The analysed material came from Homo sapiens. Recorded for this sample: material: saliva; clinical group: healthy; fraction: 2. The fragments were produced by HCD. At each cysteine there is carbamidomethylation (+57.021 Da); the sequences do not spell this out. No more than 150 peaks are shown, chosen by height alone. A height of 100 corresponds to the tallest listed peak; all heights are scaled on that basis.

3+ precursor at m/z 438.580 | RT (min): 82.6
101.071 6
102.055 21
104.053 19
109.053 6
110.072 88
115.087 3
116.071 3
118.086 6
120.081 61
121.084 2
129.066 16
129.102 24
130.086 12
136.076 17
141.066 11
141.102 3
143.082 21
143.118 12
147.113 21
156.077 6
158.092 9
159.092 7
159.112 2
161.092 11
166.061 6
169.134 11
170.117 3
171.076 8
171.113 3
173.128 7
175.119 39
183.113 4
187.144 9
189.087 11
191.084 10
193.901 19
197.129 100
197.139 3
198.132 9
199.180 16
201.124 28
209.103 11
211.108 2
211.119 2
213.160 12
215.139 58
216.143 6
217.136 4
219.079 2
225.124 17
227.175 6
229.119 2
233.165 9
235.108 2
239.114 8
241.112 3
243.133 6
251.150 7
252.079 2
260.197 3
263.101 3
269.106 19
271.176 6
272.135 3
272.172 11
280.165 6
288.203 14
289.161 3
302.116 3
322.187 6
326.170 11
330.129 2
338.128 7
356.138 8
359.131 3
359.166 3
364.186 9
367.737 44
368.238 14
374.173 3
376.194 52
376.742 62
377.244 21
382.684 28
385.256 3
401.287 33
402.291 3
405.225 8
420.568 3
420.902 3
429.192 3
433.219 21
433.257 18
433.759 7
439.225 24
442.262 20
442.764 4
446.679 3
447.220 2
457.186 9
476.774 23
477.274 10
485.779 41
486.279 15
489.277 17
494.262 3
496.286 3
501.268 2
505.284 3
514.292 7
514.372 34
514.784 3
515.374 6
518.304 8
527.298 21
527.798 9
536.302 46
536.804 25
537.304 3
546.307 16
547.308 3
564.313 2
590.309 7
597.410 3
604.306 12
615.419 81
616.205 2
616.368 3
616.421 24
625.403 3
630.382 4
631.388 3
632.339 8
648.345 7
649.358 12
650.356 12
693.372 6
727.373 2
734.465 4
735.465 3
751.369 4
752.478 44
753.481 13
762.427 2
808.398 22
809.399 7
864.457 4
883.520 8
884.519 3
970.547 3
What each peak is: y_1+ +R at 175.119, y_2+ +L at 288.203, y_3+ +L at 401.287, y_4+ +L at 514.372, y_5+ +T at 615.419, y_6+ +H at 752.478, y_6++ at 376.742, y_7+ +M at 883.520, y_7++ at 442.262, y_8+ +S at 970.547, y_8++ at 485.779, y_9++ +T at 536.302, b_2+ +EL at 243.133, y_1-NH3+ at 158.092, y_2-NH3+ at 271.176, y_5-H2O+ at 597.410, y_6-H2O+ at 734.465, y_6-H2O++ at 367.737, y_7-H2O++ at 433.257, y_8-H2O++ at 476.774, y_9-H2O++ at 527.298, b_2-H2O+ at 225.124, b_3-H2O+ at 326.170, a_1+ at 102.055, a_2+ at 215.139, int TS-CO at 161.092, int TS-H2O at 171.076, int TS at 189.087, int SM-CO at 191.084, int LL-CO at 199.180, int HT-CO at 211.119, int SM at 219.079, int LL at 227.175, int HT at 239.114, int MH-CO at 241.112, int MH at 269.106, int SMH-H2O at 338.128, int SMH at 356.138, int TSMH at 457.186, immonium M at 104.053, immonium H at 110.072, a_2+ isotope at 216.143, y_6-H2O++ isotope at 368.238, y_6++ isotope at 377.244, y_3+ isotope at 402.291, y_7-H2O++ isotope at 433.759, y_7++ isotope at 442.764, y_8-H2O++ isotope at 477.274, y_8++ isotope at 486.279, y_4+ isotope at 515.374, y_9-H2O++ isotope at 527.798, y_9++ isotope at 536.804, y_9++ 2nd isotope at 537.304, y_5+ isotope at 616.421, y_6-H2O+ isotope at 735.465, y_6+ isotope at 753.481, y_7+ isotope at 884.519
Peptide matches:
1) ELTSMHTLLLR (99%)
Molecular formula: C57H100N16O17S
Calculated monoisotopic mass: 1312.7173 Da
Matched intensity: 54%
Backbone bonds with an ion: 9 of 10
From protein: Myeloperoxidase (MPO, P05164)
Position in protein: 411-421
Precursor neutral mass: 1312.718 Da
Order taken from the database: E1-L2